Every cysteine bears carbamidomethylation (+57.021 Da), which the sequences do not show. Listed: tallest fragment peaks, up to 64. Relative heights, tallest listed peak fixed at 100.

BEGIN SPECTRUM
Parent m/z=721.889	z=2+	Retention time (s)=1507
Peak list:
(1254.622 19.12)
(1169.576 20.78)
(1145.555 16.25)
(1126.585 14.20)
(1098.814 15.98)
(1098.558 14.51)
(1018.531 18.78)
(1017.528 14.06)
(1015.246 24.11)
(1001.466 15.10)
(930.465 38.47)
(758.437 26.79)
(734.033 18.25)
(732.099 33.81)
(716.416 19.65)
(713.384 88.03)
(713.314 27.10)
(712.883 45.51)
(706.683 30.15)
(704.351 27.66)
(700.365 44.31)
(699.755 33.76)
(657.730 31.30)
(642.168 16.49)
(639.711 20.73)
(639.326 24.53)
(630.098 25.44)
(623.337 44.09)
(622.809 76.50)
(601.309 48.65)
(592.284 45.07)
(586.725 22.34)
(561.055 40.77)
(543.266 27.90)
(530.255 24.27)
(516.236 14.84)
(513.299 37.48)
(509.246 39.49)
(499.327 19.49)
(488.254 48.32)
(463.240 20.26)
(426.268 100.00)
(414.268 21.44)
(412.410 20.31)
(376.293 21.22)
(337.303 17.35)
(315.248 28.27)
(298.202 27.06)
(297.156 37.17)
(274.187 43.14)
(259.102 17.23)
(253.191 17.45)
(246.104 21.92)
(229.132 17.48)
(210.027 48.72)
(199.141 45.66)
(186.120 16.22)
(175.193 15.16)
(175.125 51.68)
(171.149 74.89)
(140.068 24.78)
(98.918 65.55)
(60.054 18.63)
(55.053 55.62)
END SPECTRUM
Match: VVVQSGDGK(+43.01)GQAVR (40%)
Assignments: 171.149 = a2 | 199.141 = b2 | 274.187 = y2 | 426.268 = b4 | 509.246 = y10(2+) | 513.299 = b5 | 622.809 = y12(2+) | 712.883 = parent-H2O(2+) | 713.384 = parent-NH3(2+) | 758.437 = y7 | 930.465 = y9 | 1098.558 = b11 | 1145.555 = y11 | 1169.576 = b12

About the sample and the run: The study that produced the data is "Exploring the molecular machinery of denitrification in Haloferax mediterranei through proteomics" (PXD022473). Sample species: Haloferax mediterranei ATCC 33500. Membrane pellet solubilised with Triton X-100, enriched by DEAE-Sepharose then Q-Sepharose; TCA precipitation, reduction, alkylation, trypsin in-solution digestion, C18 desalting; Agilent 1290 LC with AdvanceBio peptide mapping column, 6550 QTOF, positive ESI, Auto MS/MS top 20. Conditions of this sample: strain: R-4 (ATCC 33500); material: membrane fraction (detergent micelles); genotype: wild type; treatment: anaerobic with 50 mM nitrate (denitrifying); time: 6 days anaerobic incubation; medium: 20% salt water with 0.5% yeast extract; extract: Triton X-100 solubilised membrane proteins; method: reversed-phase peptide LC, positive ESI QTOF, Auto MS/MS. The enzyme used for digestion was trypsin. Fragmentation mode: CID.